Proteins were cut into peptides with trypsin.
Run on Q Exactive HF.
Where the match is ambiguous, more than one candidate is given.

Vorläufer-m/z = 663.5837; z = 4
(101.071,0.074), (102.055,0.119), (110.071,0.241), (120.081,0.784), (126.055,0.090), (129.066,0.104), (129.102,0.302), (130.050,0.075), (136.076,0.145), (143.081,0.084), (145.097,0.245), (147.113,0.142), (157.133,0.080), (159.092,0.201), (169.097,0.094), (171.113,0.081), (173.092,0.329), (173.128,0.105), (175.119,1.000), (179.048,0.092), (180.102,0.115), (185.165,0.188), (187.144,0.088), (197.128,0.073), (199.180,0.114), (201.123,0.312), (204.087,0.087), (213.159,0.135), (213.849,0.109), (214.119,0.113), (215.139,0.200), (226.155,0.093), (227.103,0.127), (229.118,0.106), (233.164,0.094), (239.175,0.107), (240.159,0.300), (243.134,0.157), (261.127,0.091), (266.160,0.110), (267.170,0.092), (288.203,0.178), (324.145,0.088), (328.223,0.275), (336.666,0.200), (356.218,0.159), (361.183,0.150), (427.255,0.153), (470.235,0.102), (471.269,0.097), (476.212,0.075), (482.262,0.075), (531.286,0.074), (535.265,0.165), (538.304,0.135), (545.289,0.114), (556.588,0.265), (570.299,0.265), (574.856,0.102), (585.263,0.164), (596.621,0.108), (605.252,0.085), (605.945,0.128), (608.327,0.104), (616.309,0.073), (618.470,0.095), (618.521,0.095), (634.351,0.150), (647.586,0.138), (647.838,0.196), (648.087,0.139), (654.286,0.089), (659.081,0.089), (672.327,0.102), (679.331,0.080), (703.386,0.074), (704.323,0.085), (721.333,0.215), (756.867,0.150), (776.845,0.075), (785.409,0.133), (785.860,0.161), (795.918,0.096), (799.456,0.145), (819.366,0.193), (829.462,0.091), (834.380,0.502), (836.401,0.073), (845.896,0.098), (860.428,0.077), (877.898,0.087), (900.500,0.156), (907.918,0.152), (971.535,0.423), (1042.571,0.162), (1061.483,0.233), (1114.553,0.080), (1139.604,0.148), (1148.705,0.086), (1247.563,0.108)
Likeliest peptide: RTPDDSFLEWHKPASVLHNM(ox)VR
Conf.: secure
Other contenders: none found
Mods: oxidation on M20; Formula: C117H179N35O34S; Theoretical neutral mass: 2650.3074 Da; Mass error: -0.7 ppm; Bonds covered: 12 of 21; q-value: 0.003; Neutral mass: 2650.306 Da
Fragment assignments: y1 175.119 | y4 535.265 | y5 672.327 | y5^2+ 336.666 | y6 785.409 | y10 1139.604 | y10^2+ 570.299 | y11^2+ 634.351 | y13^2+ 795.918 | y14^2+ 860.428 | b4 470.235 | b5 585.263 | b7 819.366 | b9 1061.483 | b10 1247.563 | b12^2+ 756.867 | y4-CH4SO 471.269 | y5-CH4SO 608.327 | y10-CH4SO^2+ 538.304 | b6-H2O 654.286 | parent-CH4SO^4+ 647.586 | parent-H2O^4+ 659.081 | E immonium 102.055 | H immonium 110.071 | F immonium 120.081 | W immonium 159.092 | parent-CH4SO^4+ M+1 647.838 | parent-CH4SO^4+ M+2 648.087